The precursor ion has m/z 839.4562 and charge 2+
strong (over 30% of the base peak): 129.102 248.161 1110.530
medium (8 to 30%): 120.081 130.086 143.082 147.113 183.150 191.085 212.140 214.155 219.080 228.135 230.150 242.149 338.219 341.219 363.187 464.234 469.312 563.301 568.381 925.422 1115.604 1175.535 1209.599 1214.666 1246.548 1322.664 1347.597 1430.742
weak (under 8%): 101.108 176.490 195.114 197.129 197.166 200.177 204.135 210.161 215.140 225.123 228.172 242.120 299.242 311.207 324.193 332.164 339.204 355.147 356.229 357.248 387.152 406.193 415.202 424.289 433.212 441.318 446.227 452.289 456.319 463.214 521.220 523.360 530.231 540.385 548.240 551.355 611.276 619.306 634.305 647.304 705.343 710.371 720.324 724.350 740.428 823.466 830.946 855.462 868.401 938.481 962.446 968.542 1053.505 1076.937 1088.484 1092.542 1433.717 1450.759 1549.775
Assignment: KVQLVGDDLFVTN[Deamidated]TK, 99%
PTMs: deamidation on N13 | Matched intensity: 66% | Cleavages seen: 13 of 14 | Species: Bacillus subtilis | Measured neutral mass: 1676.898 Da | Residues whose order the peaks leave open: K1-V2
Peak annotations:
147.113  y1
248.161  y2
363.187  y3
464.234  y4
563.301  y5
710.371  y6
938.481  y8
1053.505  y9
1110.530  y10
1209.599  y11
228.172  b2
356.229  b3
469.312  b4
568.381  b5
740.428  b7
855.462  b8
968.542  b9
1115.604  b10
1214.666  b11
1430.742  b13
129.102  y1-H2O
130.086  y1-NH3
230.150  y2-H2O
446.227  y4-H2O
1433.717  y13-NH3
210.161  b2-H2O
338.219  b3-H2O
339.204  b3-NH3
452.289  b4-NH3
551.355  b5-NH3
101.108  a1
200.177  a2
441.318  a4
540.385  a5
830.946  precursor-NH3²⁺
214.155  QL-CO internal
228.135  VQ internal
242.149  QL internal
341.219  VQL internal
387.152  VGDD internal
120.081  imm(F)

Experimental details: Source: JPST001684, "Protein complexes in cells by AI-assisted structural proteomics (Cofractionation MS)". Sample source (organism): Bacillus subtilis subsp. subtilis str. 168. For digestion, trypsin was used. Instrument = Q Exactive.